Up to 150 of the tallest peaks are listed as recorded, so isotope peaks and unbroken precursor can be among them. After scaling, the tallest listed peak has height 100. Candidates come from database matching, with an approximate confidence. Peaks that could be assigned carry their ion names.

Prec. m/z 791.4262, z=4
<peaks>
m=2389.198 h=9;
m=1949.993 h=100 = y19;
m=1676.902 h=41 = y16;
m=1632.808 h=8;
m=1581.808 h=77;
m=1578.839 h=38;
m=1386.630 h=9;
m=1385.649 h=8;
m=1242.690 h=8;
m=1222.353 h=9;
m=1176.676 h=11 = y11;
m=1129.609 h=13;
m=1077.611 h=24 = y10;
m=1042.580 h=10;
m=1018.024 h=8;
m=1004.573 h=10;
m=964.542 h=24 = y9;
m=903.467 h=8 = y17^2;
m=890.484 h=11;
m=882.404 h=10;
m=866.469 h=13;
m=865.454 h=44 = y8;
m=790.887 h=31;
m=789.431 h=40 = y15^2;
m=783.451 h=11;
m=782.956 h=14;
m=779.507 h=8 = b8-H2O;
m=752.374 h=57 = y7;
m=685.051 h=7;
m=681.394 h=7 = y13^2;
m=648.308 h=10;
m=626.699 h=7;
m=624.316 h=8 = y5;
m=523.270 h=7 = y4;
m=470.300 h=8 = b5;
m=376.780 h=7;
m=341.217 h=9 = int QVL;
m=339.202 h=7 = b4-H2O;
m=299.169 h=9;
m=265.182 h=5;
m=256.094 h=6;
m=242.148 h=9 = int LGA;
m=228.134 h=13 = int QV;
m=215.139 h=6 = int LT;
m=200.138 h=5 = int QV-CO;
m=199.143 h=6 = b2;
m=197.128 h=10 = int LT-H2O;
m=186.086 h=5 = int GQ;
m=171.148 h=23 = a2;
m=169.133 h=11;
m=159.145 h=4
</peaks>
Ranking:
1. VVASLLTLMDGIGSEVSEGQVLVLGATNRPH (prob. 0.90)
PTMs: none
Formula: C137H232N38O45S
Calculated mass: 3161.6754 Da
Explained intensity: 57%
Bond coverage: 14 of 30
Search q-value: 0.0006

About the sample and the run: Source species: Homo sapiens. The study develops a BioID proximity-labelling design for endogenous p53 in which a T2A-BirA* module is knocked into the TP53 locus and a base editor converts T2A cleavage into a p53-BirA* fusion, giving isogenic control and bait populations. Endogenous-design samples are compared with forced overexpression of p53-BirA* and parental controls by label-free quantification after doxorubicin treatment, in biological triplicate. Sample details: strain: HCT116; material: cells; treatment: doxorubicin and biotin; dose: doxorubicin 1 µM; biotin 50 µM; time: 24 h; medium: McCoy's 5A with dialyzed FBS; extract: streptavidin enrichment of biotinylated proteins. The peptides come from proteins digested with trypsin. Instrument: Q Exactive. Fragments with a clear isotope pattern were recalculated as singly charged ions.